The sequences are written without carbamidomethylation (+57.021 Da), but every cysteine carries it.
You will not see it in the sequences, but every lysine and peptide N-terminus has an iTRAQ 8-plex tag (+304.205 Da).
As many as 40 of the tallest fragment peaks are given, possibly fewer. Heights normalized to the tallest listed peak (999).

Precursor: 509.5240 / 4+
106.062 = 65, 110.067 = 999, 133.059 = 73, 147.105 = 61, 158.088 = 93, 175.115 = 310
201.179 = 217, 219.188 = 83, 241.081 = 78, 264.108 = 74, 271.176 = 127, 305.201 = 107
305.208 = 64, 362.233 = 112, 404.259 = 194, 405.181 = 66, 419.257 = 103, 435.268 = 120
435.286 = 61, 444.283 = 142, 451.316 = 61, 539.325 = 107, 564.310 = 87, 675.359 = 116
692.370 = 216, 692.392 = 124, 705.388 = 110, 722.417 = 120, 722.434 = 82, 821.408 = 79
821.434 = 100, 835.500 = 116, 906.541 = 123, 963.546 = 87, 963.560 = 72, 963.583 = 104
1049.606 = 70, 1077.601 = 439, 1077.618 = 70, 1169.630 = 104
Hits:
#1 RFNLAGNHEQEFLR 99%
Mods: only the fixed ones
Molecular formula: C83[13C]7H139N28[15N]O25
Mass error: -1.6 ppm
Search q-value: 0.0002
Precursor neutral mass: 2034.067 Da
Residues whose order the peaks leave open: R1-N3, F12-L13
What each peak is:
  175.115 y1
  435.268 y3
  564.310 y4
  692.370 y5
  821.408 y6
  722.417 b3
  835.500 b4
  906.541 b5
  963.560 b6
  1077.601 b7
  271.176 y2-NH3
  705.388 b3-NH3
  1049.606 a7
  305.208 cleaved tag

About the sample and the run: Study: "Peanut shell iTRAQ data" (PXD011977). Taxon: Arachis hypogaea. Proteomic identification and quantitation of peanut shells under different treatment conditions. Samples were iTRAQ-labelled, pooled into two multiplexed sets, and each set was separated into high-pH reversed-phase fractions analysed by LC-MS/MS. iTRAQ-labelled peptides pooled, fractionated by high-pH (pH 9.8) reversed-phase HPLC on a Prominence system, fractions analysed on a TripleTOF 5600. Proteins were proteolysed with trypsin. Note that the instrument was TripleTOF 5600.